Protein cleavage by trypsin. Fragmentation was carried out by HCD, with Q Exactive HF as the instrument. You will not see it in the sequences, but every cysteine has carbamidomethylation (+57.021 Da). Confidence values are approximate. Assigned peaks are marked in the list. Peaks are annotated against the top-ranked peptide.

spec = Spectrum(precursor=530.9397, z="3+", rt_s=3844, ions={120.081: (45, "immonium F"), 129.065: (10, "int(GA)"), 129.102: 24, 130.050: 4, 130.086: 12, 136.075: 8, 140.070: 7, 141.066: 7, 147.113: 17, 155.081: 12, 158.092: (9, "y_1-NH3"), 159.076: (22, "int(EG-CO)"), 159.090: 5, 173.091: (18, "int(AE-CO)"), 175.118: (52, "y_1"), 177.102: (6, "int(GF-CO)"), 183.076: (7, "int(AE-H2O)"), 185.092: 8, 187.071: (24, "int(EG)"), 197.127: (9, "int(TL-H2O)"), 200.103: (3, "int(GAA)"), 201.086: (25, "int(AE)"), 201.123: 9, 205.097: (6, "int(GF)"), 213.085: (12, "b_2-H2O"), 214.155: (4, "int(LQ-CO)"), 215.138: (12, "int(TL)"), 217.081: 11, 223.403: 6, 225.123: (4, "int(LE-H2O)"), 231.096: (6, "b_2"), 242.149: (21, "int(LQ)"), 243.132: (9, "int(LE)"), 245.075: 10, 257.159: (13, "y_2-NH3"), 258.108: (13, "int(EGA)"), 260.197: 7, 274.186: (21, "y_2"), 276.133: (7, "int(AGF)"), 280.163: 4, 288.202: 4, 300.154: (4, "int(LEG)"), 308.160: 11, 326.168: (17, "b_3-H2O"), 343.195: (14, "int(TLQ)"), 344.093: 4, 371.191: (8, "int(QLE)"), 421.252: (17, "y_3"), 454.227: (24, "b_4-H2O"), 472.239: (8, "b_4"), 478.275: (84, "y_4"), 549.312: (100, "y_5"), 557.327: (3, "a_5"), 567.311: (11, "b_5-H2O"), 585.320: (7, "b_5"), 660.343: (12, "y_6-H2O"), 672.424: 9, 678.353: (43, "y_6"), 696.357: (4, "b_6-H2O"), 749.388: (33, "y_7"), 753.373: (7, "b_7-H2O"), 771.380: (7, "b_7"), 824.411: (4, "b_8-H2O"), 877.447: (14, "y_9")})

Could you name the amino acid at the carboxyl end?
Arginine, written R.

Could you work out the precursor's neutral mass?
1589.797 Da = 3 × (m/z − 1.00728).

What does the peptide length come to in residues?
Residue count: 15.

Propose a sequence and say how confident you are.
ETLQLEGAAEAGFVR 0.99

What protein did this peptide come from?
DNA mismatch repair protein Msh2 (Msh2, P43247), residues 7 to 21.